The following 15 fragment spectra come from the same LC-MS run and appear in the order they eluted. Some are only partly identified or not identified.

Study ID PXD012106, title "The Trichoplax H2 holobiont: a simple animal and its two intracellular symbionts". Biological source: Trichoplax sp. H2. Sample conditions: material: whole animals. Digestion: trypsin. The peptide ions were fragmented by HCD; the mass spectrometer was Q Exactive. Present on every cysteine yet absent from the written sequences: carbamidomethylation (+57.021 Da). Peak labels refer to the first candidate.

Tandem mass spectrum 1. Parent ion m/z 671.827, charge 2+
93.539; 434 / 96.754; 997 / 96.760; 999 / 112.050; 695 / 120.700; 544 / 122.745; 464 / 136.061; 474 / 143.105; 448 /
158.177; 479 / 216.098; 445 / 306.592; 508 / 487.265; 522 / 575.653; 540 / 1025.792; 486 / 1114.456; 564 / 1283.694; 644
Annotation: 487.27 (y4), 216.10 (b2)
Peptide: SQGQQNVNPSQR
Reliability: tentative, 55%
Alternative assignments: anything else, tentative, 45%

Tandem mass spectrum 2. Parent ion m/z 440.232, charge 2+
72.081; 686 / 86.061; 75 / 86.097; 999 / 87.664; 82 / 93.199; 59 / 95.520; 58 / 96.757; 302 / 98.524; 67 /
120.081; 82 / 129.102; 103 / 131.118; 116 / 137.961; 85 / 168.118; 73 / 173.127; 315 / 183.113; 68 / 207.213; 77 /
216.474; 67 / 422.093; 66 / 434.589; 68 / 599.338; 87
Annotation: none made
Peptide: unknown

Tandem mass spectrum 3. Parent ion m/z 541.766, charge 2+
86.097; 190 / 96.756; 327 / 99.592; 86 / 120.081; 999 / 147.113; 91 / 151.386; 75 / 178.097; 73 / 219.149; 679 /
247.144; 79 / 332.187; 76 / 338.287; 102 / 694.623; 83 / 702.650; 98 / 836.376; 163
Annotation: 120.08 (immonium F), 219.15 (a2), 836.38 (y7), 147.11 (y1), 247.14 (b2)
Peptide: VFFENGQNK
Reliability: doubtful, 25%
Alternative assignments: anything else, leaning, 75%

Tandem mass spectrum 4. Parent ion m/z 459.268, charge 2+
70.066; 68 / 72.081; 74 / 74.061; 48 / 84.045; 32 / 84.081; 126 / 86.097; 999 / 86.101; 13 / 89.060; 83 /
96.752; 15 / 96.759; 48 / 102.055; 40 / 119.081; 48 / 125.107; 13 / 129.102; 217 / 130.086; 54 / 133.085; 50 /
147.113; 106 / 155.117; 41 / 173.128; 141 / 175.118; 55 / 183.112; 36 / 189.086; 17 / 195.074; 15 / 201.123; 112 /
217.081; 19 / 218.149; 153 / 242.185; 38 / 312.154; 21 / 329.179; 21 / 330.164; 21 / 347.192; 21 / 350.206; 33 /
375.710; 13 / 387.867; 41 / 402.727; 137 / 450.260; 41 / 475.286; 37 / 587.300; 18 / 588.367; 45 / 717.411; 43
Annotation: 86.10 (immonium L/I), 129.10 (y1-18), 218.15 (y2), 173.13 (a2), 402.73 (y7^2+), 84.08 (immonium K-17), 201.12 (b2), 147.11 (y1), 130.09 (y1-17), 588.37 (y5), 717.41 (y6), 450.26 (p-18^2+), 102.06 (immonium E), 242.19 (internal LK), 183.11 (b2-18), 350.21 (y6-18^2+), 84.05 (immonium E-18), 330.16 (b3), 312.15 (b3-18), 217.08 (internal SE), 189.09 (internal SE-28)
Peptide: ISEELKAK
Reliability: leaning, 80%
Alternative assignments: anything else, doubtful, 20%

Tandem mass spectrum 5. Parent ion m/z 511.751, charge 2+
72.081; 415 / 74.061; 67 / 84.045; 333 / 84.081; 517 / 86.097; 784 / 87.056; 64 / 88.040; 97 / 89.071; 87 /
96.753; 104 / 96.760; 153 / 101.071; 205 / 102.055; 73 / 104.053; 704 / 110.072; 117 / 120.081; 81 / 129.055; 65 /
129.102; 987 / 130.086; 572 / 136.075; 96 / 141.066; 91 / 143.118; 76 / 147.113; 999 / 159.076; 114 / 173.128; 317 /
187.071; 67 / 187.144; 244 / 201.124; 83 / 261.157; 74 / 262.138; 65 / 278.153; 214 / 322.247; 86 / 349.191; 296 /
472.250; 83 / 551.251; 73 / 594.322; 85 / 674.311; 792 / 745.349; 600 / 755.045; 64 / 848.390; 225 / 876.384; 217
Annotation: 147.11 (y1), 129.10 (y1-18), 674.31 (b6), 86.10 (immonium L/I), 104.05 (immonium M), 745.35 (b7), 130.09 (y1-17), 84.08 (immonium K-17), 173.13 (internal LS-28), 349.19 (y3), 848.39 (y8-18), 876.38 (b8), 278.15 (y2), 159.08 (internal DA-28), 88.04 (immonium D), 472.25 (b4), 201.12 (internal LS), 551.25 (y5), 187.07 (internal DA)
Peptide: RLSDSDAMK
Reliability: leaning, 75%
Alternative assignments: anything else, doubtful, 25%

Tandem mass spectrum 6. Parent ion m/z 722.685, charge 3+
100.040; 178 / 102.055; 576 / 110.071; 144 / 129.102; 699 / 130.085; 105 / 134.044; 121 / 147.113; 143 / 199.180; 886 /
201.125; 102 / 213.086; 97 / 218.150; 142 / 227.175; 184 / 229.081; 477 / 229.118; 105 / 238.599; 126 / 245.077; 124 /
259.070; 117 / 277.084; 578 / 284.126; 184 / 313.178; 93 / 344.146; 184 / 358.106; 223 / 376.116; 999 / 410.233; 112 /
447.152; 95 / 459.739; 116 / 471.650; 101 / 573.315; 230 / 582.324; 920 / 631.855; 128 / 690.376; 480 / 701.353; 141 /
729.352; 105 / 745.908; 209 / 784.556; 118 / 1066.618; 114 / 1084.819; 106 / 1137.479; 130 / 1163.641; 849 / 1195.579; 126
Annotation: 376.12 (b3), 582.32 (y11^2+), 1163.64 (y11), 129.10 (y1-18), 277.08 (internal EM[Oxidation]), 102.06 (immonium E), 690.38 (y7), 229.08 (b2), 573.32 (y11-18^2+), 358.11 (b3-18), 745.91 (y14^2+), 344.15 (internal DVE), 100.04 (b1), 147.11 (y1), 218.15 (y2), 701.35 (p-64^3+), 631.86 (y12^2+), 130.09 (y1-17), 229.12 (internal VE), 201.13 (y2-17), 447.15 (b4)
Peptide: [Acetyl]-GEM[Oxidation]ANDVEVPTFKGEGTKAK
Reliability: confident, 99%

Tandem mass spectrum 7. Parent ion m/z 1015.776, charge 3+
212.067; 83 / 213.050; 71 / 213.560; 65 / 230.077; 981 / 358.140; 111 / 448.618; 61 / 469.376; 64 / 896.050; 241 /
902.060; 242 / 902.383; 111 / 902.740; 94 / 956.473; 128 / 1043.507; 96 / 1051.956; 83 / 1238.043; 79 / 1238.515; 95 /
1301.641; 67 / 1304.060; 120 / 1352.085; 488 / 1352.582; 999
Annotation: 1352.58 (y23^2+ M+1), 230.08 (b2), 1352.09 (y23^2+), 956.47 (y8), 358.14 (internal PME), 1043.51 (y9), 212.07 (b2-18), 1238.04 (y21^2+), 213.05 (b2-17)
Peptide: DNIPMEEDDEVAEKEEESPENELQAR
Reliability: tentative, 60%
Alternative assignments: anything else, tentative, 40%

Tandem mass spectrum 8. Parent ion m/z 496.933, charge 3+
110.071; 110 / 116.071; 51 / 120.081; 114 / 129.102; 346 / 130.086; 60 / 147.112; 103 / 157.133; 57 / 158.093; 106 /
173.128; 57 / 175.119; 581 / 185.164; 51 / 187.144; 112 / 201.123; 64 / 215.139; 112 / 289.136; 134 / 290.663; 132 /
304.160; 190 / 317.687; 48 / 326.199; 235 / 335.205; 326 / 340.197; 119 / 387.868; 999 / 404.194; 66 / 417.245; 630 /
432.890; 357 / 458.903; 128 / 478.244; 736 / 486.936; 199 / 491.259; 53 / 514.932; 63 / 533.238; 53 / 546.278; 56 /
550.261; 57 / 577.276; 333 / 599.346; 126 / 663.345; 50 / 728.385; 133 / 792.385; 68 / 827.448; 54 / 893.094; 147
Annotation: none made
Peptide: unassigned

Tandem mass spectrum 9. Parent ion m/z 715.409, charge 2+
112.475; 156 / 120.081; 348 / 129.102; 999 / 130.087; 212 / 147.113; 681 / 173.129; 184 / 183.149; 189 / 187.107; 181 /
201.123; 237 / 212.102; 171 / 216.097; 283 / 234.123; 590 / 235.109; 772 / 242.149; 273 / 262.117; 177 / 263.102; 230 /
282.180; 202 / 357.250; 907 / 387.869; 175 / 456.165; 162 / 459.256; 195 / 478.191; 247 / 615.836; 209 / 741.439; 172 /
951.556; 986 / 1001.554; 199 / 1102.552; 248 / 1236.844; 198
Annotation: none made
Peptide: unknown

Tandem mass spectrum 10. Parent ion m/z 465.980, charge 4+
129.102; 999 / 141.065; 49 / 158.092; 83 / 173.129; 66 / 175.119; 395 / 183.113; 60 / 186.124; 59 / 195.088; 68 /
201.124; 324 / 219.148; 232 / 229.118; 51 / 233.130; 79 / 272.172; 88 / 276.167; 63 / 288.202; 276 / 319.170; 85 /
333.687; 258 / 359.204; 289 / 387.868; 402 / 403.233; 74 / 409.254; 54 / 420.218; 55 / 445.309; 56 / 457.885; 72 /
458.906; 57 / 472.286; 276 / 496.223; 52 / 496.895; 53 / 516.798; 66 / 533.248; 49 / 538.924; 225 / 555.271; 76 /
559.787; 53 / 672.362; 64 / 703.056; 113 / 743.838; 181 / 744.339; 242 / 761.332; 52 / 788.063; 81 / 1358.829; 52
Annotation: 175.12 (y1), 359.20 (y3), 472.29 (y4), 333.69 (y6^2+), 744.34 (y13^2+ M+1), 219.15 (a2), 538.92 (y14^3+), 743.84 (y13^2+), 272.17 (y2), 319.17 (b5^2+), 158.09 (y1-17), 555.27 (y10^2+), 457.89 (y12^3+), 496.22 (y13^3+)
Peptide: VFKDFDRDGDGHISPR
Reliability: confident, 99%

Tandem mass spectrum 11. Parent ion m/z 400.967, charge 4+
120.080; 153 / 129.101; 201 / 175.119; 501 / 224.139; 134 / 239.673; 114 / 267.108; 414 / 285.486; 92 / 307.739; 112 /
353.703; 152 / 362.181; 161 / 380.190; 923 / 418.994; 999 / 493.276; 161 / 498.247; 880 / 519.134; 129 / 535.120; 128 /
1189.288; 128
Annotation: 380.19 (b3), 498.25 (y8^2+), 175.12 (y1), 267.11 (b2), 493.28 (b4), 362.18 (b3-18), 120.08 (immonium F), 353.70 (y5^2+)
Peptide: EHLIISSDFLRDR
Reliability: confident, 98%

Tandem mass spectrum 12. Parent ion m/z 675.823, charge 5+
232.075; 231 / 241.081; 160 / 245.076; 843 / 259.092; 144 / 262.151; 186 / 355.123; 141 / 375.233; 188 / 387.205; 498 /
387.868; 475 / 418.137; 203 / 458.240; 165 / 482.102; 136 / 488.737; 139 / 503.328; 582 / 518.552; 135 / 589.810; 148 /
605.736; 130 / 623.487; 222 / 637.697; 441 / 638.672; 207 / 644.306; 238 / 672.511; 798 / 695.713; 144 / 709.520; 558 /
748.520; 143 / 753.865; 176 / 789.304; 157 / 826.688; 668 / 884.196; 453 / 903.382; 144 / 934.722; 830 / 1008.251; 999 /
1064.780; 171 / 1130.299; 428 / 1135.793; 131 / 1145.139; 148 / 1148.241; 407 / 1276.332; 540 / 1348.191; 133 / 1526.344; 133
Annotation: none made
Peptide: unidentified

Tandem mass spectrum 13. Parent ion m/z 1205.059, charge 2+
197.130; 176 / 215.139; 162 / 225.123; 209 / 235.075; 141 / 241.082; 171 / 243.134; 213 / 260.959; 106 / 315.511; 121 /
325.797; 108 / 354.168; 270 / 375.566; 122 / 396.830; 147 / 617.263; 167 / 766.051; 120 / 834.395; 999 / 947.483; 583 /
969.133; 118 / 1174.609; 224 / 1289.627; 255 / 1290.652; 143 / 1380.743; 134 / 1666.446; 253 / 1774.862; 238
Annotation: 834.40 (y7), 947.48 (y8), 1289.63 (y11), 1774.86 (y15), 1174.61 (y10), 243.13 (internal LE), 225.12 (internal LE-18), 197.13 (internal TL-18), 617.26 (b6-18), 215.14 (internal TL), 235.08 (b2)
Peptide: SM[Oxidation]EGTLEDQLDNLLGMEQEIK
Reliability: fairly confident, 90%

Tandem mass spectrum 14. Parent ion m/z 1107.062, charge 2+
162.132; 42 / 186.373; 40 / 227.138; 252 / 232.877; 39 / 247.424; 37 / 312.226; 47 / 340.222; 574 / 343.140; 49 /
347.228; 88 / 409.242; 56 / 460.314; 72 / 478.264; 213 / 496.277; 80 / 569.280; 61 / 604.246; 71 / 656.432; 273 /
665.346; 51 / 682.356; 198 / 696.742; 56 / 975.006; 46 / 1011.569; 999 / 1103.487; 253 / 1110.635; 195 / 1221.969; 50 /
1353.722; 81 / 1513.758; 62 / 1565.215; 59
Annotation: 1011.57 (y9), 340.22 (b3), 656.43 (y6), 1103.49 (b9), 227.14 (b2), 682.36 (b6-18), 1110.64 (y10), 347.23 (y3), 1353.72 (y12), 460.31 (y4), 1513.76 (y13), 569.28 (b5-18), 665.35 (internal PEEPVL), 312.23 (a3)
Peptide: [Acetyl]-ALICSICNEVPEEPVLSLK
Reliability: confident, 99%

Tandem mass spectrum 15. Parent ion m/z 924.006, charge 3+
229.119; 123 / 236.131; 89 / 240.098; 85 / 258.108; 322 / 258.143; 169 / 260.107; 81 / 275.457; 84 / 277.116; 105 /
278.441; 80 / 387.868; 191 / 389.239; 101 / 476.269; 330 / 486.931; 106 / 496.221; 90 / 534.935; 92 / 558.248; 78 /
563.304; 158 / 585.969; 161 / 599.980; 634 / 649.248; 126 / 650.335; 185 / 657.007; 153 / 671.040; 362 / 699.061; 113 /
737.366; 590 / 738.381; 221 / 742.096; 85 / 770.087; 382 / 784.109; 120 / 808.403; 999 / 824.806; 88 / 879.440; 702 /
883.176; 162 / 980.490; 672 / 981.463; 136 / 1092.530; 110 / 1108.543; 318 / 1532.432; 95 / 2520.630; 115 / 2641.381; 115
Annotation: none made
Peptide: unassigned